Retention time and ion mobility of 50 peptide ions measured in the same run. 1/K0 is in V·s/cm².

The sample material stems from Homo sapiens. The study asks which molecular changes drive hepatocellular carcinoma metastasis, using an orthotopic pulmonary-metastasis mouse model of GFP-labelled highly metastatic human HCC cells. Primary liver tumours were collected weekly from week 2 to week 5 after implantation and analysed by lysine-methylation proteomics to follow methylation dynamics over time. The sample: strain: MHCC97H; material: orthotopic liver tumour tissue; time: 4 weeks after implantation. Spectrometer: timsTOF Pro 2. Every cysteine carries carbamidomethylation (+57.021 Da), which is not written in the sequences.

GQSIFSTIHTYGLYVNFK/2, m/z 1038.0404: 52.3 min, 1/K0 1.242
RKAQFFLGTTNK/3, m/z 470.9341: 18.7 min, 1/K0 0.809
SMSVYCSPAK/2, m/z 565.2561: 16.9 min, 1/K0 0.864
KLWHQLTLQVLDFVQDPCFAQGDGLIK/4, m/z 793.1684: 57.6 min, 1/K0 0.968
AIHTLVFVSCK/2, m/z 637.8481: 31.0 min, 1/K0 0.966
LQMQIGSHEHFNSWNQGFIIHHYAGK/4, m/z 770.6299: 36.2 min, 1/K0 0.975
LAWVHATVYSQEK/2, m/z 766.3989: 29.1 min, 1/K0 1.050
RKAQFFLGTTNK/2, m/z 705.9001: 18.6 min, 1/K0 0.989
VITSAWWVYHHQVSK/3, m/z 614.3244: 32.0 min, 1/K0 0.868
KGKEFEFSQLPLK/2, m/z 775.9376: 33.5 min, 1/K0 1.060
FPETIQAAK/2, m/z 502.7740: 24.5 min, 1/K0 0.846
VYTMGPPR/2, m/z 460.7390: 18.9 min, 1/K0 0.806
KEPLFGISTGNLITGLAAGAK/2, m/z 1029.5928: 52.2 min, 1/K0 1.220
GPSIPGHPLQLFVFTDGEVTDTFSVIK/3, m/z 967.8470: 58.7 min, 1/K0 1.103
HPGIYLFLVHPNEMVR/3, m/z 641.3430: 47.7 min, 1/K0 0.896
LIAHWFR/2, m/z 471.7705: 31.0 min, 1/K0 0.850
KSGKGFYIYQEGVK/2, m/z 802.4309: 21.1 min, 1/K0 1.055
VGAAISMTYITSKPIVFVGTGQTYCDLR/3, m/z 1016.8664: 52.7 min, 1/K0 1.201
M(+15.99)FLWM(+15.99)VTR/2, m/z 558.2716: 47.4 min, 1/K0 0.869
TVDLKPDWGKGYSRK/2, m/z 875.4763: 21.4 min, 1/K0 1.092
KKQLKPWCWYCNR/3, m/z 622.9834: 23.9 min, 1/K0 0.878
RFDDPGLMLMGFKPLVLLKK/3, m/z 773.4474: 55.1 min, 1/K0 1.076
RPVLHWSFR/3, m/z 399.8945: 28.6 min, 1/K0 0.775
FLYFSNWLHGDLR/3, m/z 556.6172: 53.5 min, 1/K0 0.870
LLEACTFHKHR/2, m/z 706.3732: 12.3 min, 1/K0 1.055
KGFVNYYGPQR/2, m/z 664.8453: 21.3 min, 1/K0 0.968
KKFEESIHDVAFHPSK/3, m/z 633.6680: 19.1 min, 1/K0 0.908
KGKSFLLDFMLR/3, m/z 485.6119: 49.0 min, 1/K0 0.797
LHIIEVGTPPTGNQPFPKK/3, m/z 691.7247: 34.4 min, 1/K0 0.892
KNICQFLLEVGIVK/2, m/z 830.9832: 52.8 min, 1/K0 1.097
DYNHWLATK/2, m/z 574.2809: 25.6 min, 1/K0 0.904
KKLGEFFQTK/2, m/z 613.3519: 20.6 min, 1/K0 0.916
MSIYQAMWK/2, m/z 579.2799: 43.2 min, 1/K0 0.871
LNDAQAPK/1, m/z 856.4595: 8.6 min, 1/K0 1.304
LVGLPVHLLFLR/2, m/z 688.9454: 57.0 min, 1/K0 1.025
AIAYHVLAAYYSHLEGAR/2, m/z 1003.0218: 43.0 min, 1/K0 1.253
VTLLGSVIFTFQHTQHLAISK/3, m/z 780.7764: 56.5 min, 1/K0 1.028
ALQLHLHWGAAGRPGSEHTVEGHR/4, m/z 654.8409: 23.8 min, 1/K0 0.947
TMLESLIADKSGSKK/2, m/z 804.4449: 30.7 min, 1/K0 1.098
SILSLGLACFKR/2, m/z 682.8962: 47.9 min, 1/K0 1.023
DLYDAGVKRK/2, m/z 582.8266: 12.8 min, 1/K0 0.923
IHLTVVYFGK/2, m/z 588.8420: 39.0 min, 1/K0 0.919
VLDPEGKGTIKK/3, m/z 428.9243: 10.9 min, 1/K0 0.788
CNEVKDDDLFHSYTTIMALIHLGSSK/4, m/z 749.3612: 58.2 min, 1/K0 0.963
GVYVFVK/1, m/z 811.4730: 31.2 min, 1/K0 1.302
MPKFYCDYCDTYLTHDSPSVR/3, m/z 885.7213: 34.3 min, 1/K0 1.034
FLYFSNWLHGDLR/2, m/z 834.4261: 53.4 min, 1/K0 1.148
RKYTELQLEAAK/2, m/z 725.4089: 17.0 min, 1/K0 1.026
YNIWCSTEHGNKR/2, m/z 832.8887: 18.1 min, 1/K0 1.074
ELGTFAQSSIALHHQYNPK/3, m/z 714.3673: 29.0 min, 1/K0 0.928